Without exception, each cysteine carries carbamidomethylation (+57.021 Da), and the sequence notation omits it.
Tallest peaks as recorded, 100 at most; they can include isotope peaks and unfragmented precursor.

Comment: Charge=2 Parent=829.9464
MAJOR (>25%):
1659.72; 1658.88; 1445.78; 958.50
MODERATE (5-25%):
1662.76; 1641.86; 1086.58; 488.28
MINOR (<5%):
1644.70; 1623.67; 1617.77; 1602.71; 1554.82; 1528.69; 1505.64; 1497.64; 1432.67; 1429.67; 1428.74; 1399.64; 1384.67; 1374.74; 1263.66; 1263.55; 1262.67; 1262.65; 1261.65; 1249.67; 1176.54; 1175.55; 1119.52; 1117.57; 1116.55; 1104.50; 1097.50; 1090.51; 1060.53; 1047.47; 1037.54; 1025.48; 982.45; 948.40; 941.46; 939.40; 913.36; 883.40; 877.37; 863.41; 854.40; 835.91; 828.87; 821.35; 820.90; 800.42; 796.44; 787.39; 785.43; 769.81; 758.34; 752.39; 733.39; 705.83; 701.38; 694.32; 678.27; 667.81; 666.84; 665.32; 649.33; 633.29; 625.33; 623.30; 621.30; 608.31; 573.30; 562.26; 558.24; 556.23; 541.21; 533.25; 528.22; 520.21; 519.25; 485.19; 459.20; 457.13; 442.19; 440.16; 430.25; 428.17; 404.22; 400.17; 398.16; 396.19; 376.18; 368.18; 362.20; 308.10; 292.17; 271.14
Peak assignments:
404.22 y3
519.25 y4
733.39 y6
958.50 y8
1086.58 y9
1249.67 y10
625.33 y10++
1445.78 y12
573.30 b5
701.38 b6
941.46 y8-NH3
1428.74 y12-NH3
1658.88 parent
488.28 internal-PVYK
Best match: NVPVYKPQTLDTQR [secure]
Calculated monoisotopic mass: 1657.8788 Da | Precursor error: -0.3 ppm | Measured neutral mass: 1657.878 Da | Residues the ladder does not order: N1-V2, P3-V4, P7-Q8, T9-L10, T12-R14

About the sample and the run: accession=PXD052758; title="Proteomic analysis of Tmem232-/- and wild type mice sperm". The specimen is from Mus musculus. The sample: material: sperm from caudal epididymis; time: 8 weeks old; multiplexed genotypes: Tmem232 knockout and wild type. Enzyme used for proteolysis: trypsin. Mass spectrometer used: timsTOF Pro. Fragment m/z values are singly charged equivalents where a charge could be assigned, and as recorded otherwise.